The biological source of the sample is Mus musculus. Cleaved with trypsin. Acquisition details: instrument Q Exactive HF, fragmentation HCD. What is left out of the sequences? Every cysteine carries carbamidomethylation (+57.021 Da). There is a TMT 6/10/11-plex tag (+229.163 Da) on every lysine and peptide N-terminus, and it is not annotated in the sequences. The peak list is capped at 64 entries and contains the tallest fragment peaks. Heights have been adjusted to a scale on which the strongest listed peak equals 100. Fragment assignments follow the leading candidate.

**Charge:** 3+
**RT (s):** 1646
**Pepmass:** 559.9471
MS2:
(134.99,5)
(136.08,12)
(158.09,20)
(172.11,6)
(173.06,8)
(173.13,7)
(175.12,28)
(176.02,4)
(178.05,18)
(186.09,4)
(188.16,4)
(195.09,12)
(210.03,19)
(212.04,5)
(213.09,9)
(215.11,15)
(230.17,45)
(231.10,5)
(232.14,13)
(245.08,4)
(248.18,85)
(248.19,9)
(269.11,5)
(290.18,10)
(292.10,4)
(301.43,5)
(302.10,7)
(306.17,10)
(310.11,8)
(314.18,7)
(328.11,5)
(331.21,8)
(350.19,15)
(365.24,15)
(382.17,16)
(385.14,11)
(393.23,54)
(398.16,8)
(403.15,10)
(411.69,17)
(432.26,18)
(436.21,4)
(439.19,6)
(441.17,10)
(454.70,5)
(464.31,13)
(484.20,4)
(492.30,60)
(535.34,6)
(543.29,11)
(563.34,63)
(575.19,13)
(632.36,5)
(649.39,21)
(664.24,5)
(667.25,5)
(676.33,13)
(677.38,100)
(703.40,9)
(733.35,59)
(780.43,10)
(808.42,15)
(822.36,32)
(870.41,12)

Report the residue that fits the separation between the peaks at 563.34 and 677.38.
Between the peaks lies a gap of 114.04, matching asparagine (N), for which the residue mass is 114.04.

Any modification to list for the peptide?
No.

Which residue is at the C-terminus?
Arginine, written R.

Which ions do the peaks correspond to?
m/z 175.12: y(1)
m/z 232.14: y(2)
m/z 331.21: y(3)
m/z 432.26: y(4)
m/z 676.33: y(6)
m/z 733.35: y(7)
m/z 870.41: y(8)
m/z 393.23: b(1)
m/z 492.30: b(2)
m/z 563.34: b(3)
m/z 677.38: b(4)
m/z 808.42: b(5)
m/z 158.09: y(1)-NH3
m/z 215.11: y(2)-NH3
m/z 314.18: y(3)-NH3
m/z 543.29: y(5)-H2O
m/z 365.24: a(1)
m/z 464.31: a(2)
m/z 535.34: a(3)
m/z 649.39: a(4)
m/z 780.43: a(5)
m/z 173.06: int. GD
m/z 186.09: int. AN
m/z 195.09: int. HG
m/z 213.09: int. ET-H2O
m/z 231.10: int. ET
m/z 245.08: int. DE
m/z 269.11: int. MH
m/z 302.10: int. GDE
m/z 310.11: int. HGD
m/z 403.15: int. GDET
m/z 136.08: imm. Y
m/z 230.17: whole tag

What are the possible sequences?
YVANMHGDETVGR (99%)

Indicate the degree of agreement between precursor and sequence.
The mass error is +3.1 ppm, as the calculated m/z is 559.9454.

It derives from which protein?
Carboxypeptidase M (Cpm, Q80V42), residues 78 to 90.

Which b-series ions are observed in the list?
b1, b2, b3, b4 and b5.

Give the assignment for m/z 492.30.
m/z 492.30 is b(2): the first 2 residues (YV), charge 1+.